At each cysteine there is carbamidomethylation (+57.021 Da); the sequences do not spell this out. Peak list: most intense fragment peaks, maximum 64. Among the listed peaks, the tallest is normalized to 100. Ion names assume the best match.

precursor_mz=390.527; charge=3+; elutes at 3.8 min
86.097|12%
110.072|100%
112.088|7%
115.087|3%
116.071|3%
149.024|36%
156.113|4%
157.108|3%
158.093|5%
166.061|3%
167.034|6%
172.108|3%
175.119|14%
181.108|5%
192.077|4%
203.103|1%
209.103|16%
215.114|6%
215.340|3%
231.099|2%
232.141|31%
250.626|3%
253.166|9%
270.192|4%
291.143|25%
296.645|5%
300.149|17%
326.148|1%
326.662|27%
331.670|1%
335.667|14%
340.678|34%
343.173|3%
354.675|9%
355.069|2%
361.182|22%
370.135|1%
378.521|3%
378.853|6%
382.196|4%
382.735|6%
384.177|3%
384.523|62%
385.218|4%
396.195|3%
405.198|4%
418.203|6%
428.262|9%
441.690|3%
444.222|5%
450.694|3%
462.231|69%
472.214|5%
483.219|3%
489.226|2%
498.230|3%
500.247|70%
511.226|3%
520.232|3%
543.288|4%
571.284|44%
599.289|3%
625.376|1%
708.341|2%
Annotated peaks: y1 +R at 175.119; y2 +G at 232.141; y3 +E at 361.182; y4 +T at 462.231; y5 +H at 599.289; y5++ at 300.149; y6++ +A at 335.667; y8++ +DD at 450.694; b2 +IR at 270.192; b3 +D at 385.218; b4 +D at 500.247; b4++ at 250.626; b5 +A at 571.284; b6 +H at 708.341; b6++ at 354.675; b7++ +T at 405.198; b9++ +EG at 498.230; y1-H2O at 157.108; y1-NH3 at 158.093; y2-NH3 at 215.114; y3-H2O at 343.173; y4-H2O at 444.222; y5-H2O++ at 291.143; y6-H2O++ at 326.662; y7-H2O++ at 384.177; y8-H2O++ at 441.690; y9-NH3++ at 520.232; b2-NH3 at 253.166; b4-NH3 at 483.219; b7-H2O++ at 396.195; b9-H2O++ at 489.226; a5 at 543.288; prec-H2O+++ at 384.523; int AH-CO at 181.108; int TE-CO at 203.103; int AH at 209.103; int TE at 231.099; immonium L/I at 86.097; immonium H at 110.072; immonium R-NH3 at 112.088
Suggested sequence: IRDDAHTEGR - 99%
Chemical formula: C46H76N18O18
Theoretical neutral mass: 1168.5585 Da
Bond coverage: 8 of 9
Protein match: ATP synthase subunit b (atpF, Q0RDB0)
Taxon: Frankia alni
Measured neutral mass: 1168.559 Da
Order not fixed by the main ion series: I1-R2

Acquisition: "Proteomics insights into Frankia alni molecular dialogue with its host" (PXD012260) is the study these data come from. Organism(s): Frankia alni ACN14a. Sample conditions: strain: ACN14a. Enzyme: trypsin. MS used: Q Exactive.